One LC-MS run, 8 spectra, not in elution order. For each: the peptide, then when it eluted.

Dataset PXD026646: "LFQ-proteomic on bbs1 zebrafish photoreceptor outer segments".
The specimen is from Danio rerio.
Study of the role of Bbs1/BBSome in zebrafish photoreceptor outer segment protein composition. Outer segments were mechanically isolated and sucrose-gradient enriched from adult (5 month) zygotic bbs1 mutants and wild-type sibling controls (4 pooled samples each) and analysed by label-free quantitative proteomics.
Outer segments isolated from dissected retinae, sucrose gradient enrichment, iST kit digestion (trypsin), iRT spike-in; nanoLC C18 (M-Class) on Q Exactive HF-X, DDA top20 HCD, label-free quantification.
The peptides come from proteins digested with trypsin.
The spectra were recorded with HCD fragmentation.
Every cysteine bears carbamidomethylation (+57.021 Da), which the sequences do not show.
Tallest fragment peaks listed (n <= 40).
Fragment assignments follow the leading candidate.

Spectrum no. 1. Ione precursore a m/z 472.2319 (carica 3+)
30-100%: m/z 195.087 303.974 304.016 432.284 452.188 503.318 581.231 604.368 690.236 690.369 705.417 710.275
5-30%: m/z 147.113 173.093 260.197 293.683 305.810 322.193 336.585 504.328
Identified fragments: y1 = 147.113; int. TA = 173.093; b2 = 195.087; y2 = 260.197; y6-18^2+ = 293.683; y4 = 432.284; b5 = 452.188; y5 = 503.318; b6 = 581.231; y6 = 604.368; y7 = 705.417; b7 = 710.275
Peptide: GHEAGEETTATAIK (high)
Elution time: 20.6 minutes

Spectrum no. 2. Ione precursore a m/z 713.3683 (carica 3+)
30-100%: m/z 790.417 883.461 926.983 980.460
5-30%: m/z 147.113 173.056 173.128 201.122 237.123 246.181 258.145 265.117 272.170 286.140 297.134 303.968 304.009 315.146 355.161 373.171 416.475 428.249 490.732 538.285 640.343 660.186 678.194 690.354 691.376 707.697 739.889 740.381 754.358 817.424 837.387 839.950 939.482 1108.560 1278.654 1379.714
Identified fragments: y1 = 147.113; b2 = 173.056; int. LS-28 = 173.128; int. LS = 201.122; y2 = 246.181; a3 = 258.145; b3 = 286.140; b4-18 = 355.161; b4 = 373.171; y8^2+ = 490.732; y4 = 538.285; y12^2+ = 690.354; precursor-17^3+ = 707.697; y13^2+ = 739.889; y6 = 754.358; y14^2+ = 790.417; y15^2+ = 839.950; y16^2+ = 883.461; y17^2+ = 926.983; y8 = 980.460; y9 = 1108.560; y11 = 1278.654; y12 = 1379.714
Peptide: DGLSSVTVTGLKPETDYEVK (high)
Elution time: 68.8 minutes

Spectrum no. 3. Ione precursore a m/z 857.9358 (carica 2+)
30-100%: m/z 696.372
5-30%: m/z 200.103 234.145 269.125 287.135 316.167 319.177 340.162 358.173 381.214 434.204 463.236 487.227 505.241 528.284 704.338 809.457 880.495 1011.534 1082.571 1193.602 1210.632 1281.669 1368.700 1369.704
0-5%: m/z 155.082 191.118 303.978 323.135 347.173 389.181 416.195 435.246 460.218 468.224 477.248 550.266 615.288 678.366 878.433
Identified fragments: b3 = 200.103; y2 = 234.145; int. SAQ-18 = 269.125; int. SAQ = 287.135; int. MAI = 316.167; a4 = 319.177; b4 = 347.173; int. SAQA = 358.173; y3 = 381.214; b5-18 = 416.195; b5 = 434.204; int. PAFF = 463.236; a6 = 477.248; b6-18 = 487.227; b6 = 505.241; y4 = 528.284; int. PAFFS = 550.266; b7-18 = 615.288; y6-18 = 678.366; y6 = 696.372; b8 = 704.338; y7 = 809.457; y8 = 880.495; y9 = 1011.534; y10 = 1082.571; y11-17 = 1193.602; y11 = 1210.632; y12 = 1281.669; y13 = 1368.700; y13 M+1 = 1369.704
Peptide: GAAFSAQAMAIPAFFSK (high)
Elution time: 98.3 minutes

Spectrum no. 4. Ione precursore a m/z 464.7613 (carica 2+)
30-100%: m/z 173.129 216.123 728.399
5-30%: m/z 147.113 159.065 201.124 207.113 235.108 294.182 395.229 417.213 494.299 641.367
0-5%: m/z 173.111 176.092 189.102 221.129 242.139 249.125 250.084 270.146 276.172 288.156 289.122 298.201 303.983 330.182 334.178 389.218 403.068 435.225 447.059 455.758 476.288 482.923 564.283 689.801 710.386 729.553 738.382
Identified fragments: y1 = 147.113; a2 = 173.129; b2 = 201.124; int. SF-28 = 207.113; int. TF-28 = 221.129; int. SF = 235.108; int. TF = 249.125; b3-18 = 270.146; y2-18 = 276.172; b3 = 288.156; y2 = 294.182; int. SFV = 334.178; y3 = 395.229; b4-18 = 417.213; b4 = 435.225; precursor-18^2+ = 455.758; y4-18 = 476.288; y4 = 494.299; y5 = 641.367; y6-18 = 710.386; y6 = 728.399
Peptide: SLSFVTFK (high)
Elution time: 74.1 minutes

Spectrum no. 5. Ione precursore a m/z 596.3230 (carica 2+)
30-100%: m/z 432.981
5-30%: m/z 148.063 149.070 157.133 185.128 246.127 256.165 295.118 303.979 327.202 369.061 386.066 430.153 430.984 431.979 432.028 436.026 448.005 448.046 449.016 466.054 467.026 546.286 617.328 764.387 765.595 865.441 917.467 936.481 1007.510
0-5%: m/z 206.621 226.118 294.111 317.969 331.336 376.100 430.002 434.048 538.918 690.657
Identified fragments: a2 = 157.133; b2 = 185.128; b3 = 256.165; b4 = 327.202; y5 = 546.286; y6 = 617.328; y7 = 764.387; y8 = 865.441; y9 = 936.481; y10 = 1007.510
Peptide: LAAATFAGVENK (high)
Elution time: 47.3 minutes

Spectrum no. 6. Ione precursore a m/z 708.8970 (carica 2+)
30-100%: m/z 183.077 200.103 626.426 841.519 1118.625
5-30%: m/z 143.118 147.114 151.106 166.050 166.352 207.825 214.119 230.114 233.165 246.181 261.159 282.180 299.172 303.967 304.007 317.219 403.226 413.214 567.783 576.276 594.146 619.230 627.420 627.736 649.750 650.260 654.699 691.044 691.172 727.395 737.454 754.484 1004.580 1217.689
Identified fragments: y1 = 147.114; b2-17 = 183.077; b2 = 200.103; int. VN = 214.119; y2 = 246.181; b3 = 299.172; y3 = 317.219; b4 = 413.214; b5 = 576.276; y6 = 626.426; y7-17 = 737.454; y7 = 754.484; y8 = 841.519; y9 = 1004.580; y10 = 1118.625; y11 = 1217.689
Peptide: AQVNYSQPLVAVK (high)
Elution time: 56.0 minutes

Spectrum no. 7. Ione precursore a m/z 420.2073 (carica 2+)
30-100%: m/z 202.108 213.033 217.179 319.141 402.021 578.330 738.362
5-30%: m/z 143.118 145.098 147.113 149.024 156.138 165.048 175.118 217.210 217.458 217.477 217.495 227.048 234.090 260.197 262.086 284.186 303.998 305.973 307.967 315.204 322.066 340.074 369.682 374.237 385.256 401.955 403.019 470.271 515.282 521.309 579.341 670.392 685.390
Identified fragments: y1 = 147.113; a2 = 234.090; y2 = 260.197; b2 = 262.086; int. GFN = 319.141; y6^2+ = 369.682; y3 = 374.237; y4 = 521.309; y5 = 578.330; y6 = 738.362
Peptide: TCGFNLK (high)
Elution time: 35.0 minutes

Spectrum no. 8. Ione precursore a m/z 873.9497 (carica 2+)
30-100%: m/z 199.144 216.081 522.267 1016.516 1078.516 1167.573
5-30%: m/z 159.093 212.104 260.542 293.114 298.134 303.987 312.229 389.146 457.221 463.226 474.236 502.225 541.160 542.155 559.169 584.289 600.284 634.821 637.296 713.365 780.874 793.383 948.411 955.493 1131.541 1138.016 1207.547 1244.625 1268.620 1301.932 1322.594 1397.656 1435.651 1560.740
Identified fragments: b2 = 199.144; b3 = 312.229; y4 = 522.267; y5 = 637.296; y7 = 793.383; y10 = 1078.516; y11 = 1207.547; y12 = 1322.594
Peptide: VVILDEPTSGVDPYSR (high)
Elution time: 67.7 minutes